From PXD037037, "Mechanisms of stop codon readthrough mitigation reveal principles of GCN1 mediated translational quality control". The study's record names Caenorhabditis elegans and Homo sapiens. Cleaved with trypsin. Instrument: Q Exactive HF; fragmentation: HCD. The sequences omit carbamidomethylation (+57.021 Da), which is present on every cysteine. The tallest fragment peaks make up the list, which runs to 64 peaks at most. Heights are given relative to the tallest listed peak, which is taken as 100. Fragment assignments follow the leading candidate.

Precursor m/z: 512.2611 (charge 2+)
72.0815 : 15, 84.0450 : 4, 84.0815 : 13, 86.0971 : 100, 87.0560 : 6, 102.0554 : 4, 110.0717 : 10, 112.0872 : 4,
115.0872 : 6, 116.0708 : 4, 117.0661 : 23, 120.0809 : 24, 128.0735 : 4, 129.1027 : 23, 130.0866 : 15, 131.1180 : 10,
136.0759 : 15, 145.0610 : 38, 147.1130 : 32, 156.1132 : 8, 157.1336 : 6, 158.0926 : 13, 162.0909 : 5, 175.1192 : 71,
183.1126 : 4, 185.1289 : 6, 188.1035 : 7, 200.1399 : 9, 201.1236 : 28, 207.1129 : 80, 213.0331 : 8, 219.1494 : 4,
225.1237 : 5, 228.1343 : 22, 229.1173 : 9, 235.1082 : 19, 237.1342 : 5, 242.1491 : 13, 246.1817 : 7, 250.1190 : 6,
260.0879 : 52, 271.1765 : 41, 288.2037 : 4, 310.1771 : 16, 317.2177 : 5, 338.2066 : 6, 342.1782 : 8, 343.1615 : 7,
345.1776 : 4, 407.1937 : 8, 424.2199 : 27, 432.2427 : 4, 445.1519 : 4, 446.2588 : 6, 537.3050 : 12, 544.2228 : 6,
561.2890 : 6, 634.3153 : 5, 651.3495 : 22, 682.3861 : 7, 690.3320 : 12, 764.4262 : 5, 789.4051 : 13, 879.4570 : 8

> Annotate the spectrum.
147.11  y1 +K
310.18  y2 +Y
424.22  y3 +N
537.31  y4 +I
651.35  y5 +N
764.43  y6 +I
879.46  y7 +D
145.06  b2 +SG
260.09  b3 +D
129.10  y1-H2O
130.09  y1-NH3
407.19  y3-NH3
634.32  y5-NH3
117.07  a2
342.18  int(NIN)
343.16  int(DIN)
84.08  K-NH3 immonium
86.10  L/I immonium
87.06  N immonium
136.08  Y immonium

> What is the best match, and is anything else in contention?
SGDININYK - 99%

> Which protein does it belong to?
Carboxypeptidase (CELE_Y16B4A.2, K8ESM2, Caenorhabditis elegans), residues 1769 to 1777.